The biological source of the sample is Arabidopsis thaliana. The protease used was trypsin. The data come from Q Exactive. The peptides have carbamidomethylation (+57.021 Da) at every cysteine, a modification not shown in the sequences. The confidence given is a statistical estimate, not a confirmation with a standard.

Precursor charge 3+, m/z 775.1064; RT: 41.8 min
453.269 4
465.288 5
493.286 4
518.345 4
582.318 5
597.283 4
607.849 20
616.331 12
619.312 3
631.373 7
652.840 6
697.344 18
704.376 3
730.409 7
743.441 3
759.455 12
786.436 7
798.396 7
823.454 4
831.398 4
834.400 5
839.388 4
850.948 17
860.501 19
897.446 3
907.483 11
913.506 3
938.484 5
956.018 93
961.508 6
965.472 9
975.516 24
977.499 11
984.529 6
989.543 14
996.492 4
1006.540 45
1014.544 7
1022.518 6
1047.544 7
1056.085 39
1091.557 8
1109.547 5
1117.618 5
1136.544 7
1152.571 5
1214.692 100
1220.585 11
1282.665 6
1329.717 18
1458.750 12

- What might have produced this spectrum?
  * VLVTPLELEDPKETPLNLFR	0.99

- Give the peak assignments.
  453.269: int. PLEL; 582.318: int. PLELE; 607.849: y10^2; 697.344: int. PLELED; 759.455: y6; 786.436: y13^2; 850.948: y14^2; 860.501: y7; 907.483: y15^2; 956.018: y16^2; 989.543: y8; 1006.540: y17^2; 1056.085: y18^2; 1214.692: y10; 1329.717: y11; 1458.750: y12

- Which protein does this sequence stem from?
  Ferredoxin--NADP reductase, root isozyme 1, chloroplastic (RFNR1, Q9M0V6), residues 72 to 91 (shared; other genes: 1).

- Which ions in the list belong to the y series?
  y6, y7, y8, y10, y11, y12, y13, y14, y15, y16, y17 and y18.

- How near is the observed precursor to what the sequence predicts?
  That is an error of +6.0 ppm, since the calculated m/z is 775.1018.